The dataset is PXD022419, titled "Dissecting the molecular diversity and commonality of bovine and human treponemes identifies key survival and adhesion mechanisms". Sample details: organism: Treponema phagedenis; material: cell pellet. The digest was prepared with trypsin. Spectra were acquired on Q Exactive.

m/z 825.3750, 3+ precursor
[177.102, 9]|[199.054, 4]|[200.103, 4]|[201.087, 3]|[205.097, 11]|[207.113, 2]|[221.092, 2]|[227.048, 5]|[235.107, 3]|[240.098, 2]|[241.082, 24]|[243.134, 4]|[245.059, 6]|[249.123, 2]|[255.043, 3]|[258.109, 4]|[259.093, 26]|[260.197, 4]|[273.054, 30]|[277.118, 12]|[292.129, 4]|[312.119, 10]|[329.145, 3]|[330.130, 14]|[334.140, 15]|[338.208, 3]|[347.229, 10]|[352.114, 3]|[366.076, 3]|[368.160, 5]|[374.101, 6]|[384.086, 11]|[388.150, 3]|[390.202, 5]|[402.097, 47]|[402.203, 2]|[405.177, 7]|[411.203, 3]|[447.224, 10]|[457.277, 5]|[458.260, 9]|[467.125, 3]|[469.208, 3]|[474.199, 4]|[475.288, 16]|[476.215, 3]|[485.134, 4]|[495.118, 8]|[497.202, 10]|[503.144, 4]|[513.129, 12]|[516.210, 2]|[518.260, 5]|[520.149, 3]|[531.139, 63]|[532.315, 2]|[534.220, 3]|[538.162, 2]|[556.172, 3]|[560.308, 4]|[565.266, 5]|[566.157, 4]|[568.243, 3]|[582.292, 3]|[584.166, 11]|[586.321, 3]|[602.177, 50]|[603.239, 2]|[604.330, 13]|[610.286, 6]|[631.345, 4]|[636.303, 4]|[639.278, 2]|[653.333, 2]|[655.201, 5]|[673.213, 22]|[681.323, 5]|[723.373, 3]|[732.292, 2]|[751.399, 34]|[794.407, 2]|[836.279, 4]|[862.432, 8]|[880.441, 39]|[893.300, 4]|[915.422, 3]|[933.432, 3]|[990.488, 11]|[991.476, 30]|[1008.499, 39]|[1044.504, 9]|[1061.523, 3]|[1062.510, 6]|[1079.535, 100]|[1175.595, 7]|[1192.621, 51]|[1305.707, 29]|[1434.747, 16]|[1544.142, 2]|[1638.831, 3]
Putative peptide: C(pyrocam)EEEAAYGFELLAQEFEQSIK [0.75]; or other [0.25]
Neutral mass: 2473.103 Da
Peak annotations: internal-GF-CO (177.102), internal-AQ (200.103), internal-EA (201.087), internal-GF (205.097), internal-AY-CO (207.113), internal-YG (221.092), internal-AY (235.107), internal-QE-H2O (240.098), internal-EE-H2O (241.082), internal-EL (243.134), a2 (245.059), internal-FE-CO (249.123), b2-H2O (255.043), internal-QE (258.109), internal-EE (259.093), y2 (260.197), b2 (273.054), internal-FE (277.118), internal-AYG (292.129), internal-EEA-H2O (312.119), internal-AQE (329.145), internal-EEA (330.130), internal-GFE (334.140), y3 (347.229), internal-YGF (368.160), a3 (374.101), b3-H2O (384.086), internal-FEL (390.202), b3 (402.097), internal-QEF (405.177), internal-GFEL (447.224), y4-H2O (457.277), y4-NH3 (458.260), y4 (475.288), internal-AQEF (476.215), internal-YGFE (497.202), a4 (503.144), b4-H2O (513.129), b4 (531.139), internal-QEFE (534.220), b5-H2O (584.166), y5-H2O (586.321), b5 (602.177), y5 (604.330), b6-H2O (655.201), b6 (673.213), y6 (751.399), b7 (836.279), y7-H2O (862.432), y7 (880.441), b8 (893.300), y8-H2O (990.488), y8-NH3 (991.476), y8 (1008.499), y9-H2O (1061.523), y9-NH3 (1062.510), y9 (1079.535), y10-NH3 (1175.595), y10 (1192.621), y11 (1305.707), y12 (1434.747), y14 (1638.831)